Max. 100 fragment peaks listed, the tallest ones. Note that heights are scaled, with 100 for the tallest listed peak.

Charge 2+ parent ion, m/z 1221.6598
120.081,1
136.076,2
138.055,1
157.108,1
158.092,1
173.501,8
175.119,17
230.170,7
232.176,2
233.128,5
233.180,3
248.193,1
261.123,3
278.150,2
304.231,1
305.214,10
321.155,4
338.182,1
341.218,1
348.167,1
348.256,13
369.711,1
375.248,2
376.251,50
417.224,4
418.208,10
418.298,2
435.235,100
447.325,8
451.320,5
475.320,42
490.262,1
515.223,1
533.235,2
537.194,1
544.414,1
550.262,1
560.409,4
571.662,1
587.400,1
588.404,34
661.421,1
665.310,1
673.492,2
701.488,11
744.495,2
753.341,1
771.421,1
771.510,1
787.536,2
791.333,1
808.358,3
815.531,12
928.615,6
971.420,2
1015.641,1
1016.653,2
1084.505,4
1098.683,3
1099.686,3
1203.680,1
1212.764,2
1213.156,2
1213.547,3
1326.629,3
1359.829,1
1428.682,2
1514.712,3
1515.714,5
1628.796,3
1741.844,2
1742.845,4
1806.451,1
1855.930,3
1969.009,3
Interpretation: [TMTpro]-AVLLNLSTIELYGSNDPYR
How sure: very high, 99%
Calculated mass: 2441.3127 Da; Precursor mass error: -3.1 ppm; Explained intensity: 84%; Protein's organism: Rattus norvegicus; Stretches of unproven order: G13-N15
Peak labels: 136.076 imm Y | 157.108 y1-H2O+ | 158.092 y1-NH3+ | 175.119 y1+ | 233.128 internal-PY-CO | 261.123 internal-PY | 305.214 intact tag | 321.155 y2-NH3+ | 338.182 y2+ | 341.218 internal-LLN | 348.256 a1+ | 376.251 b1+ | 417.224 y3-H2O+ | 418.208 y3-NH3+ | 435.235 y3+ | 447.325 a2+ | 475.320 b2+ | 533.235 y4-NH3+ | 550.262 y4+ | 560.409 a3+ | 588.404 b3+ | 673.492 a4+ | 701.488 b4+ | 787.536 a5+ | 791.333 y7-NH3+ | 808.358 y7+ | 815.531 b5+ | 928.615 b6+ | 971.420 y8+ | 1015.641 b7+ | 1016.653 b7+ isotope | 1084.505 y9+ | 1098.683 b8-H2O+ | 1099.686 b8-H2O+ isotope | 1213.156 precursor-NH3++ | 1213.547 y10+ | 1326.629 y11+ | 1514.712 y13+ | 1515.714 y13+ isotope | 1741.844 y15+

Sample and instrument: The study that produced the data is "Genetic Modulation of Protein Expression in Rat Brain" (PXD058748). The sample originates from Rattus norvegicus. Sample details: material: whole brain. Enzyme used for proteolysis: trypsin. For these measurements the instrument was Orbitrap Fusion and fragmentation was done by HCD.